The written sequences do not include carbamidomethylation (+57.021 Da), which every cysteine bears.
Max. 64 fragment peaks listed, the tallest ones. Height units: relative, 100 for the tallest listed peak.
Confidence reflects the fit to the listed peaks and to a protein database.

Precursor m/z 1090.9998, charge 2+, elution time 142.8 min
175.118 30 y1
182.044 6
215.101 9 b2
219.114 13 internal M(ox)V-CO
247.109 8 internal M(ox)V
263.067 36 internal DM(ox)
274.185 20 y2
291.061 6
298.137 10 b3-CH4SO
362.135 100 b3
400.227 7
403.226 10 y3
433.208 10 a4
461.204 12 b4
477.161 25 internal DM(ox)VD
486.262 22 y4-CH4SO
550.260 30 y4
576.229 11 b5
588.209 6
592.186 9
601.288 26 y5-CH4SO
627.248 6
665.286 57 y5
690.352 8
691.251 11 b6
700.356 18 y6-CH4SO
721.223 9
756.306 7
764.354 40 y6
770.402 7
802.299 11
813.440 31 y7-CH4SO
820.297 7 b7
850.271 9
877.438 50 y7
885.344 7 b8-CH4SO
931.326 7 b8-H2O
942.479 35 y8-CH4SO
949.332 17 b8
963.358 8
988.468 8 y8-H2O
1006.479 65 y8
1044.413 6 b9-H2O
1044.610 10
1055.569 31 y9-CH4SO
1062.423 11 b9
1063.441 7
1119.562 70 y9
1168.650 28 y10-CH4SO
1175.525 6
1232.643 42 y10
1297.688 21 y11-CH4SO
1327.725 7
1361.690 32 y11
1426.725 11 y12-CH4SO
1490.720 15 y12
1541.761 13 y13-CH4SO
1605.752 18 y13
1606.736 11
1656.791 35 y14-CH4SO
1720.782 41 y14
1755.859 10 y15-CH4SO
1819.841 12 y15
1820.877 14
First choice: VDM(ox)VDDEELLELVDM(ox)EVR - high
Modifications: oxidation on M3 and oxidation on M15
Formula: C90H149N21O37S2
Calculated mass: 2179.9865 Da
Mass error: -0.7 ppm
Share of listed intensity explained: 88%
Backbone bonds with an ion: 16 of 17
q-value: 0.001
Stretches of unproven order: V1-D2

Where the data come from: Proteolysis was carried out with trypsin. Instrument: Q Exactive.